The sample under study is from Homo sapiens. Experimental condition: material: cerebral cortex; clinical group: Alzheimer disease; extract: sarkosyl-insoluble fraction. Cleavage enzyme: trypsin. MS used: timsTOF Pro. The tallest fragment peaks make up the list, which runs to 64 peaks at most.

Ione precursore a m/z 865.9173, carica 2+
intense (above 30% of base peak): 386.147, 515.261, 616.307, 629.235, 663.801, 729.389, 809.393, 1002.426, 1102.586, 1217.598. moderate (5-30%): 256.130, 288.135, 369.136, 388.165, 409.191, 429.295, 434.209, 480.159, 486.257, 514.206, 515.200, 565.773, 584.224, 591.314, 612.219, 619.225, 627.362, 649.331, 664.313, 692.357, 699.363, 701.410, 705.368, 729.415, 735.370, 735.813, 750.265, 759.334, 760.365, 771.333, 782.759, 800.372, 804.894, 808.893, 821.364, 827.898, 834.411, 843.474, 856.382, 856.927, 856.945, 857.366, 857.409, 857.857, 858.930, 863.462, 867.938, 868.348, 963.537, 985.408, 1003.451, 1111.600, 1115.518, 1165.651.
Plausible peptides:
1) NPC[Propionamide]QDPYILTPENR (confident)
PTMs: propionamide on C3
Chemical formula: C74H115N21O25S
Precursor mass error: +6.2 ppm
Bond coverage: 8 of 13
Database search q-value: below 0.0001
From protein: EGF-containing fibulin-like extracellular matrix protein 1 (EFEMP1, Q12805)
Position in protein: 363-376
Taxon: Homo sapiens
Neutral mass: 1729.820 Da
Assignments: 515.261 (y_4), 616.307 (y_5), 729.389 (y_6), 1102.586 (y_9), 1217.598 (y_10), 760.365 (y_12++), 808.893 (y_13++), 386.147 (b_3), 514.206 (b_4), 629.235 (b_5), 1002.426 (b_8), 1115.518 (b_9), 800.372 (y_13-NH3++), 612.219 (b_5-NH3), 985.408 (b_8-NH3), 857.409 (p-NH3++), 809.393 (y_13++ 13C)